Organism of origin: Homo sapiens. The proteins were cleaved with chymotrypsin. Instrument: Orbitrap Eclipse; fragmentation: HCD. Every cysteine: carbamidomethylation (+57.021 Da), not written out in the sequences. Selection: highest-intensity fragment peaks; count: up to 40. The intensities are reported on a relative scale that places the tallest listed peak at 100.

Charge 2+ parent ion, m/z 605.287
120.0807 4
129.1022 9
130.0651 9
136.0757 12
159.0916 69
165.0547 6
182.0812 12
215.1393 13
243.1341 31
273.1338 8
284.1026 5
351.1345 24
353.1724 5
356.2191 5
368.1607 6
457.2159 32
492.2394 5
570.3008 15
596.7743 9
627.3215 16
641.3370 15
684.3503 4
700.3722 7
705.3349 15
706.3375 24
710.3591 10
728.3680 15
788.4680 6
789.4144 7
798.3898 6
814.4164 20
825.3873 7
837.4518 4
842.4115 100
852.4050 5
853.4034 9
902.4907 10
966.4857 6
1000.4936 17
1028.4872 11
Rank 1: RQGDIGTNWY, 99%
Mods: none
Elemental formula: C53H76N16O17
Monoisotopic mass: 1208.5574 Da
Share of listed intensity explained: 60%
Bonds covered: 6 of 9
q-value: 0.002
Protein match: Rap guanine nucleotide exchange factor 4 (RAPGEF4, Q8WZA2)
Residues: 72-81
Peak identities: 182.0812 [y1+ +Y] | 368.1607 [y2+ +W] | 457.2159 [b4+] | 570.3008 [b5+ +I] | 627.3215 [b6+ +G] | 728.3680 [b7+ +T] | 842.4115 [b8+ +N] | 1028.4872 [b9+ +W] | 710.3591 [b7-H2O+] | 825.3873 [b8-NH3+] | 700.3722 [a7+] | 814.4164 [a8+] | 1000.4936 [a9+] | 596.7743 [precursor-NH3++] | 136.0757 [imm Y] | 159.0916 [imm W]